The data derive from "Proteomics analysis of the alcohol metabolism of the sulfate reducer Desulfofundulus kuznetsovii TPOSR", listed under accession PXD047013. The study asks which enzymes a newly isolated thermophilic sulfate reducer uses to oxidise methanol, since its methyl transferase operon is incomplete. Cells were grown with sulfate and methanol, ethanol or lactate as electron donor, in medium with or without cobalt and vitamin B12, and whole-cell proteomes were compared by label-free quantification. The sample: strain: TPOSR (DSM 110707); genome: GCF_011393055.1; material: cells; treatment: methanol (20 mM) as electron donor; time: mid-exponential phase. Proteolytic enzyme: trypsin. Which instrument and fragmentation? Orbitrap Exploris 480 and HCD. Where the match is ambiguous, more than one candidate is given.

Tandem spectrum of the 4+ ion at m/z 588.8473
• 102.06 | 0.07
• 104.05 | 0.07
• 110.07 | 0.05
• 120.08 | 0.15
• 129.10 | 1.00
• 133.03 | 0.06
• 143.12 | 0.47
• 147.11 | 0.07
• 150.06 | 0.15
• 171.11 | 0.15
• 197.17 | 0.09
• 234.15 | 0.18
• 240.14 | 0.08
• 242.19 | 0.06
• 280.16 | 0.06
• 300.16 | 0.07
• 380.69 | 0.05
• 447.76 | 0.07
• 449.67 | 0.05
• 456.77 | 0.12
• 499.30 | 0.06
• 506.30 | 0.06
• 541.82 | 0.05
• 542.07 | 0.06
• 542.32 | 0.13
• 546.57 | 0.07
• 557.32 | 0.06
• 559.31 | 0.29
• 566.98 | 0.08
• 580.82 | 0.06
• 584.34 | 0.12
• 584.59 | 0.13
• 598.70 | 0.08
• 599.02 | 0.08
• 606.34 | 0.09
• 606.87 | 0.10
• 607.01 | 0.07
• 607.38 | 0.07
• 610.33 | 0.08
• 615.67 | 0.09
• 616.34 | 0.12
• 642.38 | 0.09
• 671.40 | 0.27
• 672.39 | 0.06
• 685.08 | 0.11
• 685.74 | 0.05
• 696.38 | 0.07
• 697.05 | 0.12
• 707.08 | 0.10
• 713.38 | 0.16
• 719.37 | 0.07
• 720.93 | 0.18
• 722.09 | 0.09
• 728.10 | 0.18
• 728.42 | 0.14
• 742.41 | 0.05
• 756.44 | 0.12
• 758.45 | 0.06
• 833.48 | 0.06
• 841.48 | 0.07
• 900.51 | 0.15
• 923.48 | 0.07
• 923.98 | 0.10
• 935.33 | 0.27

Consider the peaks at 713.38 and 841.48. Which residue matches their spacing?
The residue matching the gap of 128.10 is lysine (K), residue mass 128.09.

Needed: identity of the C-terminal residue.
It is lysine (K).

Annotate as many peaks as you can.
- immonium E, 102.06
- y1-H2O, 129.10
- a2, 143.12
- y1, 147.11
- b2, 171.11
- y2, 234.15
- int. IK, 242.19
- y5++, 280.16
- b3, 300.16
- b9-H2O++, 447.76
- b9++, 456.77
- b5, 499.30
- b10++, 506.30
- y5, 559.31
- parent-H2O++++, 584.34
- parent-NH3++++, 584.59
- b18+++, 598.70
- b12++, 606.34
- y12++, 606.87
- y19+++, 642.38
- y13++, 671.40
- y20+++, 685.08
- b21+++, 707.08
- b7, 713.38
- y14++, 720.93
- y21+++, 728.10
- y15++, 756.44
- y7, 758.45
- b17++, 833.48
- b8, 841.48
- y9, 900.51

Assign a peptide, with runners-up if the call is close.
GIEKAVDKAVEAIKAAAKPVESK, probability 0.99

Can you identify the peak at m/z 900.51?
The peak at m/z 900.51 is y9: the last 9 residues (AAAKPVESK), charge 1+.

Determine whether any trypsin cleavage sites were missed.
The peptide has 3, after K4, K8 and K14.

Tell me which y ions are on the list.
y1, y2, y5, y7, y9, y12, y13, y14, y15, y19, y20 and y21.